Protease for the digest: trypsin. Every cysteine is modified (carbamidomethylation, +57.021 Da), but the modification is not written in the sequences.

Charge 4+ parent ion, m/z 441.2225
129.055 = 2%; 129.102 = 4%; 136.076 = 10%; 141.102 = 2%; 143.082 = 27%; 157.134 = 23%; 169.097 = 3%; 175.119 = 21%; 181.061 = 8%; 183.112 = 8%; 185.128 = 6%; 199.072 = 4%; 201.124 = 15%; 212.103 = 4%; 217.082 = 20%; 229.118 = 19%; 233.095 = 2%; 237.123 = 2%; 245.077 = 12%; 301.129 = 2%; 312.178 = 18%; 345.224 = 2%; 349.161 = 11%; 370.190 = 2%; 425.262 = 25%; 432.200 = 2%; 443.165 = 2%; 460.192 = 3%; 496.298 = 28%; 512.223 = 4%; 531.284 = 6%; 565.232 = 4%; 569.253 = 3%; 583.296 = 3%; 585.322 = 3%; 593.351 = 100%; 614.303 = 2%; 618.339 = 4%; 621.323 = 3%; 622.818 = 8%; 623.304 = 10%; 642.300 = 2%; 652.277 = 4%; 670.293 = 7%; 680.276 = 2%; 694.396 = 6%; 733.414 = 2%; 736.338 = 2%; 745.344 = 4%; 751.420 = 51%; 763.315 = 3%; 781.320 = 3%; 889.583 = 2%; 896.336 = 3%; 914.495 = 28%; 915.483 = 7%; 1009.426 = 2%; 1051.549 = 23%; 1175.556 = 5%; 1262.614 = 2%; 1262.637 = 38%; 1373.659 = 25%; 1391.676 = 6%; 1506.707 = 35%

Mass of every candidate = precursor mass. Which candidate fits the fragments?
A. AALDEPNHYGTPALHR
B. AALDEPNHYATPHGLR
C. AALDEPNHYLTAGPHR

A

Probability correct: 0.99
Peak assignments:
ion	m/z
imm(Y)	136.08
int. PA-CO	141.10
b2	143.08
int. AL-CO	157.13
int. PA	169.10
y1	175.12
int. AL	185.13
int. LD-CO	201.12
int. PN	212.10
int. DE-CO	217.08
int. LD	229.12
int. DE	245.08
int. HY	301.13
y2	312.18
int. PNH	349.16
y3	425.26
y4	496.30
int. PNHY	512.22
y10^2	583.30
y5	593.35
y11-H2O^2	622.82
y11-NH3^2	623.30
int. PNHYGT	670.29
y6	694.40
y7-H2O	733.41
y13-NH3^2	745.34
y7	751.42
y9	1051.55
y11	1262.64
y12-H2O	1373.66
y12	1391.68
y13	1506.71